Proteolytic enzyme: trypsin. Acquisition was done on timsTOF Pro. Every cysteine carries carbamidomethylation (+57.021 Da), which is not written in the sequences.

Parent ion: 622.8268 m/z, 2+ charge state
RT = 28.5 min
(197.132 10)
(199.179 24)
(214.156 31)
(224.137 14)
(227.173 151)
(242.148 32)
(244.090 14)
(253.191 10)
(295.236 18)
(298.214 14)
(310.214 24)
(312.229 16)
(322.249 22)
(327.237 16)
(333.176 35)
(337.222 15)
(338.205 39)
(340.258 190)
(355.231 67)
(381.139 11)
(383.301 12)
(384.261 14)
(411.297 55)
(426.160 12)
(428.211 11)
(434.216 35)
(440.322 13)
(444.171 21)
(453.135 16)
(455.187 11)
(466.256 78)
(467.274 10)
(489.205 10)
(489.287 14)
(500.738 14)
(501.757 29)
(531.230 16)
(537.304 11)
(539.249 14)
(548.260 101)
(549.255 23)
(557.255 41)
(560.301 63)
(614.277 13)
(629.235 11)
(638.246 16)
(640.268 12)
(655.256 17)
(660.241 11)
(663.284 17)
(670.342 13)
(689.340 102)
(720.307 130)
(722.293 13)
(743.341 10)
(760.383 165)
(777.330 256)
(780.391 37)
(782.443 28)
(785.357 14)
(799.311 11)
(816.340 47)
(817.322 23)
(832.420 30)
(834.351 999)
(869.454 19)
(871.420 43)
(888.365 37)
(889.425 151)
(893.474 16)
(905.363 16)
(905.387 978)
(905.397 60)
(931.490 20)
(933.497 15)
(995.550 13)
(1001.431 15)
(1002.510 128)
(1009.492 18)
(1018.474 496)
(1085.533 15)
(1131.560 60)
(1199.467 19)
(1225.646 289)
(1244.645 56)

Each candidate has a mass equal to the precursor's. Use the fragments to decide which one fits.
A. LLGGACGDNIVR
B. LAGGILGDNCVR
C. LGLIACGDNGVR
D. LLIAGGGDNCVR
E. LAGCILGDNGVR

D = LLIAGGGDNCVR. The b and y ion matches total 3 for A, 6 for B, 2 for C, 12 for D and 2 for E.

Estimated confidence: confident, 99%
Ion assignments:
ion	m/z
y3 +CVR	434.216
y4 +N	548.260
y5 +D	663.284
y6 +G	720.307
y7 +G	777.330
y8 +G	834.351
y9 +A	905.387
y10 +I	1018.474
y11 +L	1131.560
b2 +LL	227.173
b3 +I	340.258
b4 +A	411.297
y4-NH3	531.230
y8-H2O	816.340
y8-NH3	817.322
y9-NH3	888.365
y10-NH3	1001.431
y10-H2O++	500.738
b3-H2O	322.249
a2	199.179
a4	383.301
parent	1244.645
int(LIA)	298.214
Apparently also in the isolation window: QLIEAENIDAK, 2+, precursor 622.33. Ions: b2 242.148, y3 333.176, b3 355.231, y5 560.301, y6 689.340, y7 760.383, y8 889.425, y9 1002.510